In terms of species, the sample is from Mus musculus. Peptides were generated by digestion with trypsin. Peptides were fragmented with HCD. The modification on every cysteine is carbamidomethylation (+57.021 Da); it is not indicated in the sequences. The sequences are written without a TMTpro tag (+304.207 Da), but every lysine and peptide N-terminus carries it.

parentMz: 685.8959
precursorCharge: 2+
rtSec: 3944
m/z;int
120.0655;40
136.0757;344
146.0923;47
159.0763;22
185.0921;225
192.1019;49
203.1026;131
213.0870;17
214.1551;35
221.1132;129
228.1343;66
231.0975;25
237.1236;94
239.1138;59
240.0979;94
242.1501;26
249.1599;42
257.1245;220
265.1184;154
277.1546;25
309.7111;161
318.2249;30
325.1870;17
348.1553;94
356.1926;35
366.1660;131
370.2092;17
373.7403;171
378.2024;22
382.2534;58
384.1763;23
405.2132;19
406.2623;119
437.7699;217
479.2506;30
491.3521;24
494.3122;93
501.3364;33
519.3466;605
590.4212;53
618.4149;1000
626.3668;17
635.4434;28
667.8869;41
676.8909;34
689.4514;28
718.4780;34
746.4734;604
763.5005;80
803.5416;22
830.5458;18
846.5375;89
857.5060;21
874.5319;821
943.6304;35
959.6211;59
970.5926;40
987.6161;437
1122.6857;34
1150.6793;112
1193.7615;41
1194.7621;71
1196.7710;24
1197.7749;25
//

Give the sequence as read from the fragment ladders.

The precursor m/z of 685.8959 at charge 2+ translates to a neutral mass of 1369.777 Da.

Stepping through the y ions from the C-terminus, beginning from water plus a proton (19.018):
y1 120.0655: +101.0477 = T
y2 221.1132: +101.0477 = T
y3 384.1763: +163.0631 = Y
Step from the last y ion to MH+: 986.61 = an unassigned stretch

Reading the b ions from the N-terminus, with a proton (1.007) as the start:
b1 406.2623: +405.2550 = T with the terminal +304.21
b2 519.3466: +113.0843 = L/I
b3 618.4149: +99.0683 = V
b4 746.4734: +128.0585 = Q
b5 874.5319: +128.0585 = Q
b6 987.6161: +113.0842 = L/I
b7 1150.6793: +163.0632 = Y
MH+ less water exceeds the last b ion by 202.09, corresponding to a gap that may be A + M, or T + T (this step gives no order)

For the matched peptide, TLVQQLYTT, the calculated mass is 1369.778 Da. Caveat: nothing in these steps tells L from I.

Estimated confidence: 99%
Matched peaks:
- 120.0655: y1
- 136.0757: immonium Y
- 203.1026: y2-H2O
- 214.1551: int QL-CO
- 221.1132: y2
- 228.1343: int VQ
- 237.1236: int YT-CO
- 242.1501: int QL
- 249.1599: int LY-CO
- 257.1245: int QQ
- 265.1184: int YT
- 277.1546: int LY
- 356.1926: int VQQ
- 366.1660: y3-H2O
- 370.2092: int QQL
- 378.2024: int LYT
- 384.1763: y3
- 405.2132: int QLY
- 406.2623: b1
- 479.2506: y4-H2O
- 491.3521: a2
- 501.3364: b2-H2O
- 519.3466: b2
- 590.4212: a3
- 618.4149: b3
- 676.8909: p-H2O^2
- 718.4780: a4
- 746.4734: b4
- 846.5375: a5
- 857.5060: b5-NH3
- 874.5319: b5
- 959.6211: a6
- 970.5926: b6-NH3
- 987.6161: b6
- 1122.6857: a7
- 1150.6793: b7